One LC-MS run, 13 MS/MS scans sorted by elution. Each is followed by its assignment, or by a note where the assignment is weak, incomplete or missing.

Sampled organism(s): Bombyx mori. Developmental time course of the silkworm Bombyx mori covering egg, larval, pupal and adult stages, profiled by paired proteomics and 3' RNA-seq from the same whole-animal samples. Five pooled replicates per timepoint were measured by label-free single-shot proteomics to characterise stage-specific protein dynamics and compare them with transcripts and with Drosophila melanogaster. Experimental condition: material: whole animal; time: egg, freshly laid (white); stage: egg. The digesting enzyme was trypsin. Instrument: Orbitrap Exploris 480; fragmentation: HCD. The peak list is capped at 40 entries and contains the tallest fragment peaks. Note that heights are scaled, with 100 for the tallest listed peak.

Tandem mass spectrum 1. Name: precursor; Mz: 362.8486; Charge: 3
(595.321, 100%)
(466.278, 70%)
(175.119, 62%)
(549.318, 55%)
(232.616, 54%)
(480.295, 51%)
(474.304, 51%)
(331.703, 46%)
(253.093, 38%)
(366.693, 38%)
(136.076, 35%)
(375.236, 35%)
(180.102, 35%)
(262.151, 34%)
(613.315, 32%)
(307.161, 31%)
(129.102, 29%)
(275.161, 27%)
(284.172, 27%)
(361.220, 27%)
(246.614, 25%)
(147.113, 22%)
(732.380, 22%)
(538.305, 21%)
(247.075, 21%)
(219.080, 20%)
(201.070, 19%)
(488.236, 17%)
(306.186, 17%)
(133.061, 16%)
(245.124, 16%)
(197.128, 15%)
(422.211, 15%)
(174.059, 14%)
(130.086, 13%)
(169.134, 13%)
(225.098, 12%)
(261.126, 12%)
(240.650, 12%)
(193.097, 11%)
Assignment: KDE(-18.01)HGYISR
Assignment confidence: 60%
Alternative assignments: KD(-18.01)EHGYISR - 30%
What each peak is, taking the likeliest candidate:
(595.321, 100%) <y5+>
(466.278, 70%) <unknown>
(175.119, 62%) <y1+>
(549.318, 55%) <unknown>
(232.616, 54%) <unknown>
(480.295, 51%) <unknown>
(474.304, 51%) <unknown>
(331.703, 46%) <unknown>
(253.093, 38%) <unknown>
(366.693, 38%) <y6++>
(136.076, 35%) <imm. Y>
(375.236, 35%) <y3+>
(180.102, 35%) <unknown>
(262.151, 34%) <y2+>
(613.315, 32%) <unknown>
(307.161, 31%) <unknown>
(129.102, 29%) <unknown>
(275.161, 27%) <unknown>
(284.172, 27%) <unknown>
(361.220, 27%) <unknown>
(246.614, 25%) <b4++>
(147.113, 22%) <unknown>
(732.380, 22%) <y6+>
(538.305, 21%) <unknown>
(247.075, 21%) <unknown>
(219.080, 20%) <unknown>
(201.070, 19%) <unknown>
(488.236, 17%) <unknown>
(306.186, 17%) <unknown>
(133.061, 16%) <unknown>
(245.124, 16%) <y2-NH3+>
(197.128, 15%) <unknown>
(422.211, 15%) <y7++>
(174.059, 14%) <unknown>
(130.086, 13%) <unknown>
(169.134, 13%) <unknown>
(225.098, 12%) <unknown>
(261.126, 12%) <unknown>
(240.650, 12%) <unknown>
(193.097, 11%) <unknown>

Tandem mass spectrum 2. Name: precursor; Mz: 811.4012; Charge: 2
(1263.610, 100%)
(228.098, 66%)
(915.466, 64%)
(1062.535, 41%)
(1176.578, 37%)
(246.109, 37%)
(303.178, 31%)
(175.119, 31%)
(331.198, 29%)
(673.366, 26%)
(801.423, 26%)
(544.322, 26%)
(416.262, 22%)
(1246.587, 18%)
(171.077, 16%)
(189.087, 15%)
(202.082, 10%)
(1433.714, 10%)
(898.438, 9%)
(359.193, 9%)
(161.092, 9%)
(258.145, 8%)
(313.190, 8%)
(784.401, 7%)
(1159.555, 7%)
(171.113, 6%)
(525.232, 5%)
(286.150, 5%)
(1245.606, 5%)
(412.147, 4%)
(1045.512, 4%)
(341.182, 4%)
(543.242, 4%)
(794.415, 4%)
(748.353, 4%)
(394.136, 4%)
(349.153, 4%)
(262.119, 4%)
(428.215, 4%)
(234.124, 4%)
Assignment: SIGTSNFNQEQIQR
Assignment confidence: 75%
What each peak is:
(1263.610, 100%) <y10+>
(228.098, 66%) <int GTS-H2O>
(915.466, 64%) <y7+>
(1062.535, 41%) <y8+>
(1176.578, 37%) <y9+>
(246.109, 37%) <int GTS>
(303.178, 31%) <y2+>
(175.119, 31%) <y1+>
(331.198, 29%) <a4+>
(673.366, 26%) <y5+>
(801.423, 26%) <y6+>
(544.322, 26%) <y4+>
(416.262, 22%) <y3+>
(1246.587, 18%) <y10-NH3+>
(171.077, 16%) <int TS-H2O>
(189.087, 15%) <int TS>
(202.082, 10%) <int SN>
(1433.714, 10%) <unknown>
(898.438, 9%) <y7-NH3+>
(359.193, 9%) <b4+>
(161.092, 9%) <int TS-CO>
(258.145, 8%) <b3+>
(313.190, 8%) <unknown>
(784.401, 7%) <y6-NH3+>
(1159.555, 7%) <y9-NH3+>
(171.113, 6%) <int IG>
(525.232, 5%) <unknown>
(286.150, 5%) <y2-NH3+>
(1245.606, 5%) <y10-H2O+>
(412.147, 4%) <unknown>
(1045.512, 4%) <y8-NH3+>
(341.182, 4%) <b4-H2O+>
(543.242, 4%) <b6-NH3+>
(794.415, 4%) <unknown>
(748.353, 4%) <unknown>
(394.136, 4%) <unknown>
(349.153, 4%) <int SNF>
(262.119, 4%) <int NF>
(428.215, 4%) <b5-H2O+>
(234.124, 4%) <int NF-CO>

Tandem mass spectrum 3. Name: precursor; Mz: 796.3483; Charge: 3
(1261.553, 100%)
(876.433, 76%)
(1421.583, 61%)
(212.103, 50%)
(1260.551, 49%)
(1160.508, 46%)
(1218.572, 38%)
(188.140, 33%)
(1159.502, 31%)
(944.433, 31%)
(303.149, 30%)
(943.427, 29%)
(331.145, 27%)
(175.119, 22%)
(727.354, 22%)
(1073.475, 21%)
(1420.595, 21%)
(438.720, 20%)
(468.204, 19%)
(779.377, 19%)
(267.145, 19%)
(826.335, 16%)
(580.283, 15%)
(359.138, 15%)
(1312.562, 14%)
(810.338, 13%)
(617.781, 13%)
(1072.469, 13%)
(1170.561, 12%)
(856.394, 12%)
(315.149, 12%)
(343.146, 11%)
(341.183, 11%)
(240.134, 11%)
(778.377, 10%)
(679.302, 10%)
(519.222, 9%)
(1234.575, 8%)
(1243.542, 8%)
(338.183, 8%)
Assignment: MHGAAPGGM(+15.99)PGGMPGGMPGGYQQAR selected as M+1
Assignment confidence: 45%
Alternative assignments: MHGAAPGGMP(+15.99)GGMPGGMPGGYQQAR selected as M+1 - 25%; MHGAAPGGMPGGM(+15.99)PGGMPGGYQQAR selected as M+1 - 10%
What each peak is, taking the likeliest candidate:
(1261.553, 100%) <unknown>
(876.433, 76%) <y8+>
(1421.583, 61%) <unknown>
(212.103, 50%) <int PGG>
(1260.551, 49%) <unknown>
(1160.508, 46%) <unknown>
(1218.572, 38%) <y12+>
(188.140, 33%) <unknown>
(1159.502, 31%) <unknown>
(944.433, 31%) <unknown>
(303.149, 30%) <unknown>
(943.427, 29%) <unknown>
(331.145, 27%) <b8-H2O++>
(175.119, 22%) <y1+>
(727.354, 22%) <unknown>
(1073.475, 21%) <unknown>
(1420.595, 21%) <unknown>
(438.720, 20%) <y8++>
(468.204, 19%) <b5+>
(779.377, 19%) <y7+>
(267.145, 19%) <unknown>
(826.335, 16%) <b9+>
(580.283, 15%) <unknown>
(359.138, 15%) <int PGGM(+15.99)>
(1312.562, 14%) <unknown>
(810.338, 13%) <unknown>
(617.781, 13%) <unknown>
(1072.469, 13%) <unknown>
(1170.561, 12%) <unknown>
(856.394, 12%) <unknown>
(315.149, 12%) <unknown>
(343.146, 11%) <int PGGM>
(341.183, 11%) <unknown>
(240.134, 11%) <int AAP>
(778.377, 10%) <unknown>
(679.302, 10%) <b8+>
(519.222, 9%) <b12++>
(1234.575, 8%) <unknown>
(1243.542, 8%) <unknown>
(338.183, 8%) <unknown>

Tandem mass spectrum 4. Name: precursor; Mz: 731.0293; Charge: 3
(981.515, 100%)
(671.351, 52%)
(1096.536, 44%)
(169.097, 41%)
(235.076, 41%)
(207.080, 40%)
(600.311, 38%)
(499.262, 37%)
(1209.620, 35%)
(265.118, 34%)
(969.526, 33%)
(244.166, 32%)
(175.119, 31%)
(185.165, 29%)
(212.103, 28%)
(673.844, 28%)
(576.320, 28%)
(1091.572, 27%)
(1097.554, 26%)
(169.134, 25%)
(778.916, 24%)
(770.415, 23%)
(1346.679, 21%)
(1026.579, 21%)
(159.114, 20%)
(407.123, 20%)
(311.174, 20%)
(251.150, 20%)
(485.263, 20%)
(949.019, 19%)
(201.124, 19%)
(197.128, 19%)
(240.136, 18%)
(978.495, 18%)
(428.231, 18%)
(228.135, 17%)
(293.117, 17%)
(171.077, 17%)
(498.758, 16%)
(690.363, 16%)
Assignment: M(+15.99)SGDLNPLHIDPNVATASGHK selected as M+1
Assignment confidence: 99%
What each peak is:
(981.515, 100%) <y10+>
(671.351, 52%) <y7+>
(1096.536, 44%) <y11+>
(169.097, 41%) <unknown>
(235.076, 41%) <b2+>
(207.080, 40%) <a2+>
(600.311, 38%) <y6+>
(499.262, 37%) <y5+>
(1209.620, 35%) <y12+>
(265.118, 34%) <unknown>
(969.526, 33%) <unknown>
(244.166, 32%) <unknown>
(175.119, 31%) <unknown>
(185.165, 29%) <unknown>
(212.103, 28%) <int NP>
(673.844, 28%) <y13++>
(576.320, 28%) <unknown>
(1091.572, 27%) <unknown>
(1097.554, 26%) <unknown>
(169.134, 25%) <unknown>
(778.916, 24%) <y15++>
(770.415, 23%) <y8+>
(1346.679, 21%) <y13+>
(1026.579, 21%) <unknown>
(159.114, 20%) <unknown>
(407.123, 20%) <b4+>
(311.174, 20%) <int PNV>
(251.150, 20%) <int LH>
(485.263, 20%) <unknown>
(949.019, 19%) <unknown>
(201.124, 19%) <unknown>
(197.128, 19%) <unknown>
(240.136, 18%) <unknown>
(978.495, 18%) <y19++>
(428.231, 18%) <y4+>
(228.135, 17%) <int LN>
(293.117, 17%) <unknown>
(171.077, 17%) <b2-CH4SO+>
(498.758, 16%) <unknown>
(690.363, 16%) <unknown>

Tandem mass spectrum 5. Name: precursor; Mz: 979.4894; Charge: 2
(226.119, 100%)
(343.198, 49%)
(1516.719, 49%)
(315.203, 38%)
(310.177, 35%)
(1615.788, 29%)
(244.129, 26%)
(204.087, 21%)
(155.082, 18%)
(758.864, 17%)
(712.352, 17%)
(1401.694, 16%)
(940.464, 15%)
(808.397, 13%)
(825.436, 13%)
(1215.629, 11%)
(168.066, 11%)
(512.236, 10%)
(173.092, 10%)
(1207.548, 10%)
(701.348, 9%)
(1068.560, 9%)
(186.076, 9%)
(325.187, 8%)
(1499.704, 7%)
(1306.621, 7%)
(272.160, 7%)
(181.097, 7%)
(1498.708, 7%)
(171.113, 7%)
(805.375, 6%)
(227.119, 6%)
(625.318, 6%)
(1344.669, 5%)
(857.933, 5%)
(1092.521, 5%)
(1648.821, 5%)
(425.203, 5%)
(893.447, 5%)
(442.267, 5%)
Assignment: ATAVVN(+0.98)GEFKDISLSDYK
Assignment confidence: 99%
What each peak is:
(226.119, 100%) <b3-H2O+>
(343.198, 49%) <b4+>
(1516.719, 49%) <y13+>
(315.203, 38%) <a4+>
(310.177, 35%) <y2+>
(1615.788, 29%) <y14+>
(244.129, 26%) <b3+>
(204.087, 21%) <unknown>
(155.082, 18%) <b2-H2O+>
(758.864, 17%) <y13++>
(712.352, 17%) <y6+>
(1401.694, 16%) <y12+>
(940.464, 15%) <y8+>
(808.397, 13%) <y14++>
(825.436, 13%) <y7+>
(1215.629, 11%) <y10+>
(168.066, 11%) <unknown>
(512.236, 10%) <y4+>
(173.092, 10%) <b2+>
(1207.548, 10%) <unknown>
(701.348, 9%) <y12++>
(1068.560, 9%) <y9+>
(186.076, 9%) <unknown>
(325.187, 8%) <b4-H2O+>
(1499.704, 7%) <y13-NH3+>
(1306.621, 7%) <unknown>
(272.160, 7%) <int TAV>
(181.097, 7%) <unknown>
(1498.708, 7%) <y13-H2O+>
(171.113, 7%) <int AV>
(805.375, 6%) <unknown>
(227.119, 6%) <unknown>
(625.318, 6%) <y5+>
(1344.669, 5%) <y11+>
(857.933, 5%) <y15++>
(1092.521, 5%) <unknown>
(1648.821, 5%) <b16+>
(425.203, 5%) <y3+>
(893.447, 5%) <y16++>
(442.267, 5%) <b5+>

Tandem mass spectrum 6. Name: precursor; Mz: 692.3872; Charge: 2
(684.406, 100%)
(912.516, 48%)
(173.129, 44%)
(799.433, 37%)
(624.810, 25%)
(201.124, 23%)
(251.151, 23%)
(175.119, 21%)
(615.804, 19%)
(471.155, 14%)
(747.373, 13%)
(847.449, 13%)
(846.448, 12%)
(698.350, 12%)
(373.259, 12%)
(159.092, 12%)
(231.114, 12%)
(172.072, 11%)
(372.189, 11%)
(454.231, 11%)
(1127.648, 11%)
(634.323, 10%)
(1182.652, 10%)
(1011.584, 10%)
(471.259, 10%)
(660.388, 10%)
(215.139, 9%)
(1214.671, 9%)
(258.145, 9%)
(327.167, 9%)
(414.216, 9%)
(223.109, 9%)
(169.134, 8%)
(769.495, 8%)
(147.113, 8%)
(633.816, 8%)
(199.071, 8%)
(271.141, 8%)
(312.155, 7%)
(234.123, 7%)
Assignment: SLGNVIDPVDVVR selected as M+1
Assignment confidence: 99%
What each peak is:
(684.406, 100%) <y6+>
(912.516, 48%) <y8+>
(173.129, 44%) <a2+>
(799.433, 37%) <y7+>
(624.810, 25%) <unknown>
(201.124, 23%) <b2+>
(251.151, 23%) <unknown>
(175.119, 21%) <y1+>
(615.804, 19%) <unknown>
(471.155, 14%) <unknown>
(747.373, 13%) <unknown>
(847.449, 13%) <unknown>
(846.448, 12%) <unknown>
(698.350, 12%) <unknown>
(373.259, 12%) <y3+>
(159.092, 12%) <unknown>
(231.114, 12%) <unknown>
(172.072, 11%) <int GN>
(372.189, 11%) <b4+>
(454.231, 11%) <b5-NH3+>
(1127.648, 11%) <unknown>
(634.323, 10%) <unknown>
(1182.652, 10%) <y11+>
(1011.584, 10%) <y9+>
(471.259, 10%) <b5+>
(660.388, 10%) <unknown>
(215.139, 9%) <unknown>
(1214.671, 9%) <unknown>
(258.145, 9%) <b3+>
(327.167, 9%) <unknown>
(414.216, 9%) <unknown>
(223.109, 9%) <unknown>
(169.134, 8%) <unknown>
(769.495, 8%) <unknown>
(147.113, 8%) <unknown>
(633.816, 8%) <unknown>
(199.071, 8%) <unknown>
(271.141, 8%) <int GNV>
(312.155, 7%) <int DPV>
(234.123, 7%) <unknown>

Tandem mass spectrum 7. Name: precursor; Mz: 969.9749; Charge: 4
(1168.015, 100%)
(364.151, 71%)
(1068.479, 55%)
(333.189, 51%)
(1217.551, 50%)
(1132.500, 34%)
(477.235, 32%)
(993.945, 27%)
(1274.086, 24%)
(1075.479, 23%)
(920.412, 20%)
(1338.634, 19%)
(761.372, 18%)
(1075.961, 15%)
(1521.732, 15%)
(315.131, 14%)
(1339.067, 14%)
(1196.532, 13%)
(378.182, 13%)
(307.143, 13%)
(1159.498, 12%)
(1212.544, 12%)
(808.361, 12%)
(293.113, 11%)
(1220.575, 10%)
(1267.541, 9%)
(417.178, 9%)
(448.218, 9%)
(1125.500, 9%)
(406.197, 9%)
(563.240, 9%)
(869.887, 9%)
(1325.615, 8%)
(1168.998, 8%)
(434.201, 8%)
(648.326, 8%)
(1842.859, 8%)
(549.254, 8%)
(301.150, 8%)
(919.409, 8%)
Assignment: GAADFTAQVIVLNHPGQISN(+0.98)GYTPVLDC(+57.02)HTAHIAC(+57.02)K
Assignment confidence: 75%
What each peak is:
(1168.015, 100%) <unknown>
(364.151, 71%) <unknown>
(1068.479, 55%) <unknown>
(333.189, 51%) <unknown>
(1217.551, 50%) <unknown>
(1132.500, 34%) <unknown>
(477.235, 32%) <unknown>
(993.945, 27%) <unknown>
(1274.086, 24%) <unknown>
(1075.479, 23%) <unknown>
(920.412, 20%) <unknown>
(1338.634, 19%) <unknown>
(761.372, 18%) <y13++>
(1075.961, 15%) <unknown>
(1521.732, 15%) <y13+>
(315.131, 14%) <b4+>
(1339.067, 14%) <unknown>
(1196.532, 13%) <unknown>
(378.182, 13%) <y3+>
(307.143, 13%) <y2+>
(1159.498, 12%) <unknown>
(1212.544, 12%) <unknown>
(808.361, 12%) <unknown>
(293.113, 11%) <unknown>
(1220.575, 10%) <y22++>
(1267.541, 9%) <unknown>
(417.178, 9%) <unknown>
(448.218, 9%) <unknown>
(1125.500, 9%) <unknown>
(406.197, 9%) <unknown>
(563.240, 9%) <unknown>
(869.887, 9%) <unknown>
(1325.615, 8%) <y11+>
(1168.998, 8%) <unknown>
(434.201, 8%) <unknown>
(648.326, 8%) <unknown>
(1842.859, 8%) <y16+>
(549.254, 8%) <y9++>
(301.150, 8%) <unknown>
(919.409, 8%) <unknown>

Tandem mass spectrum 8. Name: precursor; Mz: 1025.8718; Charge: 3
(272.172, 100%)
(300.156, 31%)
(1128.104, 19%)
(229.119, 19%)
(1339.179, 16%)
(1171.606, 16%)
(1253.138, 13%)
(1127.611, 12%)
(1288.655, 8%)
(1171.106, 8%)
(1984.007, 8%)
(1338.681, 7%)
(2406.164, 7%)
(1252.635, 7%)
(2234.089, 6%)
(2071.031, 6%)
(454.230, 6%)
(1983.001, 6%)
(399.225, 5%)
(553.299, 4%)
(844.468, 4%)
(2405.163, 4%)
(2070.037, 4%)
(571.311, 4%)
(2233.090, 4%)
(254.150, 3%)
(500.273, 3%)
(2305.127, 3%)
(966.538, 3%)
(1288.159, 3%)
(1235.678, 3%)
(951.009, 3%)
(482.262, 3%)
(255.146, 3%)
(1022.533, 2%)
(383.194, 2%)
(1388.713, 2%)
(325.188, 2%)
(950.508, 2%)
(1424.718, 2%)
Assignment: DIAVTAYSPLGSPDRPGAAPTAPQLLQDPR selected as M+1
Assignment confidence: 90%
What each peak is:
(272.172, 100%) <y2+>
(300.156, 31%) <b3+>
(1128.104, 19%) <y22++ isotope>
(229.119, 19%) <b2+>
(1339.179, 16%) <y26++ isotope>
(1171.606, 16%) <y23++ isotope>
(1253.138, 13%) <unknown>
(1127.611, 12%) <y22++>
(1288.655, 8%) <y25++ isotope>
(1171.106, 8%) <y23++>
(1984.007, 8%) <unknown>
(1338.681, 7%) <y26++>
(2406.164, 7%) <unknown>
(1252.635, 7%) <unknown>
(2234.089, 6%) <unknown>
(2071.031, 6%) <unknown>
(454.230, 6%) <int LQDP>
(1983.001, 6%) <unknown>
(399.225, 5%) <b4+>
(553.299, 4%) <b6-H2O+>
(844.468, 4%) <y16++>
(2405.163, 4%) <unknown>
(2070.037, 4%) <unknown>
(571.311, 4%) <b6+>
(2233.090, 4%) <unknown>
(254.150, 3%) <unknown>
(500.273, 3%) <b5+>
(2305.127, 3%) <unknown>
(966.538, 3%) <y8+>
(1288.159, 3%) <y25++>
(1235.678, 3%) <y11+>
(951.009, 3%) <y18++ isotope>
(482.262, 3%) <b5-H2O+>
(255.146, 3%) <y2-NH3+>
(1022.533, 2%) <y20++>
(383.194, 2%) <unknown>
(1388.713, 2%) <unknown>
(325.188, 2%) <unknown>
(950.508, 2%) <y18++>
(1424.718, 2%) <unknown>

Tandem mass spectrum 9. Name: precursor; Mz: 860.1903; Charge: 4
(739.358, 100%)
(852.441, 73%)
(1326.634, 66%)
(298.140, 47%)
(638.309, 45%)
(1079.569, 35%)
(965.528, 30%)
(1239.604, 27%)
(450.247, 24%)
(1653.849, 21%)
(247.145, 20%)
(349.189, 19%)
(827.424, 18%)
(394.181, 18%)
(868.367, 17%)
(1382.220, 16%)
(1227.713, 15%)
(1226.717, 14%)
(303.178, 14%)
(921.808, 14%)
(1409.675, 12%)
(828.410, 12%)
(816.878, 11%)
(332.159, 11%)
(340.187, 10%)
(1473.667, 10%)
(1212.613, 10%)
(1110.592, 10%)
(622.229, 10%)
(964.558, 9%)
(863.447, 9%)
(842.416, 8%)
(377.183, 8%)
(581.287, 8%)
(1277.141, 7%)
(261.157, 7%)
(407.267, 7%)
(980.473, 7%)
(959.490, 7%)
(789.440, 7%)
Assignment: GTAFPAEPLEGGSAAIDKAPEGDYKTDLVEFLK selected as M+1
Assignment confidence: 60%
What each peak is:
(739.358, 100%) <unknown>
(852.441, 73%) <unknown>
(1326.634, 66%) <unknown>
(298.140, 47%) <unknown>
(638.309, 45%) <unknown>
(1079.569, 35%) <unknown>
(965.528, 30%) <unknown>
(1239.604, 27%) <unknown>
(450.247, 24%) <unknown>
(1653.849, 21%) <y14+>
(247.145, 20%) <unknown>
(349.189, 19%) <a4+>
(827.424, 18%) <y14++>
(394.181, 18%) <unknown>
(868.367, 17%) <unknown>
(1382.220, 16%) <y26++>
(1227.713, 15%) <unknown>
(1226.717, 14%) <unknown>
(303.178, 14%) <unknown>
(921.808, 14%) <y26+++>
(1409.675, 12%) <unknown>
(828.410, 12%) <unknown>
(816.878, 11%) <unknown>
(332.159, 11%) <unknown>
(340.187, 10%) <unknown>
(1473.667, 10%) <unknown>
(1212.613, 10%) <y23++>
(1110.592, 10%) <unknown>
(622.229, 10%) <unknown>
(964.558, 9%) <unknown>
(863.447, 9%) <unknown>
(842.416, 8%) <unknown>
(377.183, 8%) <b4+>
(581.287, 8%) <unknown>
(1277.141, 7%) <y24++>
(261.157, 7%) <unknown>
(407.267, 7%) <y3+>
(980.473, 7%) <unknown>
(959.490, 7%) <unknown>
(789.440, 7%) <unknown>

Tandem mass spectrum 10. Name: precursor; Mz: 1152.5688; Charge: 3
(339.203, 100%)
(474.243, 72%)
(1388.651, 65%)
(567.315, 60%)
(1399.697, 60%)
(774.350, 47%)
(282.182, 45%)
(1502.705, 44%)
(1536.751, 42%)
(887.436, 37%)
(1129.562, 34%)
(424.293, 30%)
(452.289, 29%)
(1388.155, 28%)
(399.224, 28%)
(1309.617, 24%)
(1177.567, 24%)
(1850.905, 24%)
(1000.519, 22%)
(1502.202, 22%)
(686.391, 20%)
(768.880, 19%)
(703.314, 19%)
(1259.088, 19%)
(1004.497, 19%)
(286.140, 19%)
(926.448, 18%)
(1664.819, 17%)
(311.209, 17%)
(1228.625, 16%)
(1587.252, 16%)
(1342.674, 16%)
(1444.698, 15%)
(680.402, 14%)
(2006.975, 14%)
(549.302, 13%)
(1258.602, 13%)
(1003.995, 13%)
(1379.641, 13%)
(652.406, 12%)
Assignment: PAIGIDLGTTYSC(+57.02)VGVWQHGNVEIIANDQGNR selected as M+1
Assignment confidence: 99%
What each peak is:
(339.203, 100%) <b4+>
(474.243, 72%) <y4+>
(1388.651, 65%) <y25++ isotope>
(567.315, 60%) <b6+>
(1399.697, 60%) <y13+>
(774.350, 47%) <y7+>
(282.182, 45%) <b3+>
(1502.705, 44%) <y27++ isotope>
(1536.751, 42%) <y14+>
(887.436, 37%) <y8+>
(1129.562, 34%) <y10+>
(424.293, 30%) <a5+>
(452.289, 29%) <b5+>
(1388.155, 28%) <y25++>
(399.224, 28%) <int IGID>
(1309.617, 24%) <unknown>
(1177.567, 24%) <unknown>
(1850.905, 24%) <y16+>
(1000.519, 22%) <y9+>
(1502.202, 22%) <y27++>
(686.391, 20%) <unknown>
(768.880, 19%) <y14++>
(703.314, 19%) <y6+>
(1259.088, 19%) <unknown>
(1004.497, 19%) <y18++ isotope>
(286.140, 19%) <int GID>
(926.448, 18%) <unknown>
(1664.819, 17%) <y15+>
(311.209, 17%) <a4+>
(1228.625, 16%) <y11+>
(1587.252, 16%) <y29++>
(1342.674, 16%) <y12+>
(1444.698, 15%) <y26++>
(680.402, 14%) <b7+>
(2006.975, 14%) <y18+>
(549.302, 13%) <b6-H2O+>
(1258.602, 13%) <y22++>
(1003.995, 13%) <y18++>
(1379.641, 13%) <y25-NH3++>
(652.406, 12%) <a7+>

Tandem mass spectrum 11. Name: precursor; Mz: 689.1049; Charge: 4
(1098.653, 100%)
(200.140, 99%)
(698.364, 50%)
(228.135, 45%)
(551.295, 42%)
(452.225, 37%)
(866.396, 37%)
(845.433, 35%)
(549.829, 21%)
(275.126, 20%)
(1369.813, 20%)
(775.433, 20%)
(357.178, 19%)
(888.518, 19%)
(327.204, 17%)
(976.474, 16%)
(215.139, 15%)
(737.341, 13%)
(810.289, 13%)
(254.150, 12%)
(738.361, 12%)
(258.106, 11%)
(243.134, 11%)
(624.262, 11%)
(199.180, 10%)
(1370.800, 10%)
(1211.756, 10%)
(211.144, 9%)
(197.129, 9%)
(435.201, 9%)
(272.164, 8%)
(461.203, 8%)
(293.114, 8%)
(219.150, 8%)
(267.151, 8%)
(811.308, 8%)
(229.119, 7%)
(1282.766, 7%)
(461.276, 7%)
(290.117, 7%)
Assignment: unidentified

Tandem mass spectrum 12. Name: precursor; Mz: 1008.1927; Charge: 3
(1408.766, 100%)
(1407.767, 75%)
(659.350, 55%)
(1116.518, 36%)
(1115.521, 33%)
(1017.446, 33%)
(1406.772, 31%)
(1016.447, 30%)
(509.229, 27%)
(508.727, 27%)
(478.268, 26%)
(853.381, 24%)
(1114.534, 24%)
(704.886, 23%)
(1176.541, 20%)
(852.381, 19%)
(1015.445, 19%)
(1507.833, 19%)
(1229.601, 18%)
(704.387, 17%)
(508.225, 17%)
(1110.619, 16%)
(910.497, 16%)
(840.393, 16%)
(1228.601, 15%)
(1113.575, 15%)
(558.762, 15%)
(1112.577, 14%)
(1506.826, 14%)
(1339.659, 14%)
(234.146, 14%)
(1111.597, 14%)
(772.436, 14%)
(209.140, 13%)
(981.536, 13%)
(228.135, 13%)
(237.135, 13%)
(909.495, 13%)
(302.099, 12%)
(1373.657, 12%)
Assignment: K(+57.02)VIISAPSADAPMFVVGVNLEAYDPSFK
Assignment confidence: 30%
What each peak is:
(1408.766, 100%) <unknown>
(1407.767, 75%) <unknown>
(659.350, 55%) <unknown>
(1116.518, 36%) <unknown>
(1115.521, 33%) <unknown>
(1017.446, 33%) <unknown>
(1406.772, 31%) <unknown>
(1016.447, 30%) <unknown>
(509.229, 27%) <unknown>
(508.727, 27%) <unknown>
(478.268, 26%) <y4+>
(853.381, 24%) <unknown>
(1114.534, 24%) <unknown>
(704.886, 23%) <unknown>
(1176.541, 20%) <unknown>
(852.381, 19%) <unknown>
(1015.445, 19%) <unknown>
(1507.833, 19%) <unknown>
(1229.601, 18%) <unknown>
(704.387, 17%) <unknown>
(508.225, 17%) <unknown>
(1110.619, 16%) <b11+>
(910.497, 16%) <unknown>
(840.393, 16%) <unknown>
(1228.601, 15%) <unknown>
(1113.575, 15%) <unknown>
(558.762, 15%) <unknown>
(1112.577, 14%) <unknown>
(1506.826, 14%) <unknown>
(1339.659, 14%) <y12+>
(234.146, 14%) <unknown>
(1111.597, 14%) <unknown>
(772.436, 14%) <unknown>
(209.140, 13%) <unknown>
(981.536, 13%) <unknown>
(228.135, 13%) <unknown>
(237.135, 13%) <unknown>
(909.495, 13%) <unknown>
(302.099, 12%) <unknown>
(1373.657, 12%) <unknown>

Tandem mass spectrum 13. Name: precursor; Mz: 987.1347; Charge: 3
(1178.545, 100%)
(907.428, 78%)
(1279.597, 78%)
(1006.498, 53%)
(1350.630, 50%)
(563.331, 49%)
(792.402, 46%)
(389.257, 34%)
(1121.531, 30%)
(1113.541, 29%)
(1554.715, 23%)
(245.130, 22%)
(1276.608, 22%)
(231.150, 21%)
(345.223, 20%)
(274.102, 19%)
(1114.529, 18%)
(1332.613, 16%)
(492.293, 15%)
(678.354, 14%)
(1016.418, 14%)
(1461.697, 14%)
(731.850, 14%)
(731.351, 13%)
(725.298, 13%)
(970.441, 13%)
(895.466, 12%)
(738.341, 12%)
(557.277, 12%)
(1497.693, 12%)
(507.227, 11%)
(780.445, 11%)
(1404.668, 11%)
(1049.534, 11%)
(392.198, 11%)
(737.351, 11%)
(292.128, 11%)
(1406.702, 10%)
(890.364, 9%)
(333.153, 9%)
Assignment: KLFPFFDM(+15.99)AYQGFATGDVDNDAFAVR selected as M+1
Assignment confidence: 99%
What each peak is:
(1178.545, 100%) <y11+>
(907.428, 78%) <y8+>
(1279.597, 78%) <y12+>
(1006.498, 53%) <y9+>
(1350.630, 50%) <y13+>
(563.331, 49%) <y5+>
(792.402, 46%) <y7+>
(389.257, 34%) <b3+>
(1121.531, 30%) <y10+>
(1113.541, 29%) <b9+>
(1554.715, 23%) <y15+>
(245.130, 22%) <int FP>
(1276.608, 22%) <b10+>
(231.150, 21%) <unknown>
(345.223, 20%) <y3+>
(274.102, 19%) <int TGD>
(1114.529, 18%) <unknown>
(1332.613, 16%) <y13-H2O+>
(492.293, 15%) <y4+>
(678.354, 14%) <y6+>
(1016.418, 14%) <unknown>
(1461.697, 14%) <b12+>
(731.850, 14%) <b12++ isotope>
(731.351, 13%) <b12++>
(725.298, 13%) <int PFFDM(+15.99)A>
(970.441, 13%) <unknown>
(895.466, 12%) <b7+>
(738.341, 12%) <unknown>
(557.277, 12%) <b9++>
(1497.693, 12%) <y14+>
(507.227, 11%) <int PFFD>
(780.445, 11%) <b6+>
(1404.668, 11%) <b11+>
(1049.534, 11%) <unknown>
(392.198, 11%) <int FPF>
(737.351, 11%) <unknown>
(292.128, 11%) <int YQ>
(1406.702, 10%) <unknown>
(890.364, 9%) <unknown>
(333.153, 9%) <int QGF>